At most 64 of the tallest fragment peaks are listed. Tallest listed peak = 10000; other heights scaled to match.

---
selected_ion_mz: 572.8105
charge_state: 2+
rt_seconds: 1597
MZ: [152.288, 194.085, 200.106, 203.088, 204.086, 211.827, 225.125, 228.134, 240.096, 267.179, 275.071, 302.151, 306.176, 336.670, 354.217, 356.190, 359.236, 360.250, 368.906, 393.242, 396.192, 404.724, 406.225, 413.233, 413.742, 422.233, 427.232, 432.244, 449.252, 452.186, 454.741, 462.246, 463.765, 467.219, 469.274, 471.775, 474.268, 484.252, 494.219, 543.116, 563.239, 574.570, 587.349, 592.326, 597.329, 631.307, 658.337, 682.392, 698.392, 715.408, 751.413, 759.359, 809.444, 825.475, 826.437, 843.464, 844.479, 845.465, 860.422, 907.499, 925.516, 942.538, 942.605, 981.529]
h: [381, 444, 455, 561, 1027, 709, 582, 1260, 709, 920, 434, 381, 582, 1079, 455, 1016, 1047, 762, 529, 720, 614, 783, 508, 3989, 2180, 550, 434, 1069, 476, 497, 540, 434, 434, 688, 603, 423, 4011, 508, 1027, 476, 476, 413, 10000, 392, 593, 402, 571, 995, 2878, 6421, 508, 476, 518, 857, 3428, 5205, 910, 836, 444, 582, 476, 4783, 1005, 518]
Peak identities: y3 at 359.236, y4 at 474.268, y5 at 587.349, y6 at 715.408, y7 at 843.464, y7++ at 422.233, y8 at 942.538, y8++ at 471.775, b2 at 203.088, b3 at 302.151, y6-NH3 at 698.392, y7-NH3 at 826.437, y7-H2O++ at 413.233, y8-NH3 at 925.516, VQ internal at 228.134, VQQ internal at 356.190, VQQL internal at 469.274
Top candidate: AMVQQLDALR (very high, 99%)
PTMs: none
Molecular formula: C48H85N15O15S
Calculated monoisotopic mass: 1143.6070 Da
Precursor mass error: -0.5 ppm
Protein's organism: Ovis aries

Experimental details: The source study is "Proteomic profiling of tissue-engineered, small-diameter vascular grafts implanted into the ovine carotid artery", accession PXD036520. Sampled organism(s): Ovis aries. Cleavage enzyme: trypsin. Instrument = timsTOF Pro.